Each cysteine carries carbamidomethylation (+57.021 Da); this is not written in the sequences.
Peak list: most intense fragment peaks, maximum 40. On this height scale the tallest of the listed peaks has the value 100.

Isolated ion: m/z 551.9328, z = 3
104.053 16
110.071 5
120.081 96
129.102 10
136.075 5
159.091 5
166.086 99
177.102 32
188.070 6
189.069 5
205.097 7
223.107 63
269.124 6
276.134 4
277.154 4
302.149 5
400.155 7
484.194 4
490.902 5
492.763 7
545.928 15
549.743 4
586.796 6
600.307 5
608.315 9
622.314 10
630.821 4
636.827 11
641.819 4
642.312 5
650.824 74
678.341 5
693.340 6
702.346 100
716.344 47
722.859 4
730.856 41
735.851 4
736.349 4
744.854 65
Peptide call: ERIGSGVERMGAGMGF
P(correct): 0.90
Backbone bonds with an ion: 7 of 15; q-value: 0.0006; Source protein: Heterogeneous nuclear ribonucleoprotein M (HNRNPM, P52272); Position in protein: 477-492; Taxon: Homo sapiens; Order not fixed by the main ion series: E1-G6, V7-R9, M10-G11
Peak labels:
  166.086 y1
  223.107 y2
  600.307 b6
  492.763 b9++
  586.796 b11++
  622.314 b12++
  650.824 b13++
  716.344 b14++
  744.854 b15++
  205.097 y2-H2O
  269.124 b2-NH3
  641.819 b13-H2O++
  642.312 b13-NH3++
  735.851 b15-H2O++
  545.928 p-H2O+++
  189.069 internal-MG
  104.053 Imm-M
  120.081 Imm-F
  736.349 b15-H2O++ M+1

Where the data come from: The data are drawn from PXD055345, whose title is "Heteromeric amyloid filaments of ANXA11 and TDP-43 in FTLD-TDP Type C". Sample species: Homo sapiens. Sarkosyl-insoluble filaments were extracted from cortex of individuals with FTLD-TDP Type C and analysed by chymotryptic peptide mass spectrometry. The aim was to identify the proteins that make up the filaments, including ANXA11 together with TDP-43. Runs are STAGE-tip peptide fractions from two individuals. Sample details: material: prefrontal cortex, sarkosyl-insoluble filament extract; clinical group: FTLD-TDP type C; extract: sarkosyl-insoluble, chymotrypsin digest; fraction: 4. The proteins were cleaved with chymotrypsin. The fragmentation method was HCD, and the measurements were made on Q Exactive Plus.